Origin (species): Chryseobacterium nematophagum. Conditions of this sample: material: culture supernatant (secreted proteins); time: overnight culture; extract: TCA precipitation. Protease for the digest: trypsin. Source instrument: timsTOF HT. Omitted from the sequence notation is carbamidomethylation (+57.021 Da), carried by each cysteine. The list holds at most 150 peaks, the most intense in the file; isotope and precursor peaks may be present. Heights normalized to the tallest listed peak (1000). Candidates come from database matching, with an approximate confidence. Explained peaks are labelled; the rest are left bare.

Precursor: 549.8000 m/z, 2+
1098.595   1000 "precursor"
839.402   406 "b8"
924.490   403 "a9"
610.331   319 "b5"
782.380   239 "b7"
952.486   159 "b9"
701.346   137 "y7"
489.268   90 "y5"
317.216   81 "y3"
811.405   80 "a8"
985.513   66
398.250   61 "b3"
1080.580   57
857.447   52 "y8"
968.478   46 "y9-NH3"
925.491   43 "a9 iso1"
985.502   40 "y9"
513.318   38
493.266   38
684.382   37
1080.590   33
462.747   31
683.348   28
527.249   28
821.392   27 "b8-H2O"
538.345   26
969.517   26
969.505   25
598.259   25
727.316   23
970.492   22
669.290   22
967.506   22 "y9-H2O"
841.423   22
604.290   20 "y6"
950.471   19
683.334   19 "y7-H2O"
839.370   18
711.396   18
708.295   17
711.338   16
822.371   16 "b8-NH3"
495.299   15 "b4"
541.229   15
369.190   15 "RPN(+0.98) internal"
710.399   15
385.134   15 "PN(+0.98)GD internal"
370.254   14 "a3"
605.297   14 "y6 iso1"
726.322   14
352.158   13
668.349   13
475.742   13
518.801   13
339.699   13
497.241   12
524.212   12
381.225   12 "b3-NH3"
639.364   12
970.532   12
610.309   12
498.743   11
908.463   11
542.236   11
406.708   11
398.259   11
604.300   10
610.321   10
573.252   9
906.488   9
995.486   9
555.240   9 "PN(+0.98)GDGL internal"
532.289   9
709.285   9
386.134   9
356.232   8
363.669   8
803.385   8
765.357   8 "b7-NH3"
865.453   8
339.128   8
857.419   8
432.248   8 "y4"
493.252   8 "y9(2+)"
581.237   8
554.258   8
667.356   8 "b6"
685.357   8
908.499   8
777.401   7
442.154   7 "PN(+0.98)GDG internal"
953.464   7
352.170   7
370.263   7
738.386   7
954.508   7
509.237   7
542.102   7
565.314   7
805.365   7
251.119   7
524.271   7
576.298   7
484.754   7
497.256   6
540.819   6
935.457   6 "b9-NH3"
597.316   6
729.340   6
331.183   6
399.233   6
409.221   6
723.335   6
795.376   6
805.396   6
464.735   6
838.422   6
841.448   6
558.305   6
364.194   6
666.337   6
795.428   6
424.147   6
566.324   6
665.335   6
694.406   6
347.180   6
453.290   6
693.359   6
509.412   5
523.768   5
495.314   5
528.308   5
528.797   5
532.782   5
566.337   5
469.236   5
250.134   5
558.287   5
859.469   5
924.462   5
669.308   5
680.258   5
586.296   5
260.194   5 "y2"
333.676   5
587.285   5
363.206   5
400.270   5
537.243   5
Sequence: IQRPN(+0.98)GDGLK
P(correct): 99%
Calculated monoisotopic mass: 1097.5829 Da; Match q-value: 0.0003; Observed mass: 1097.585 Da; Order not shown by the fragments: none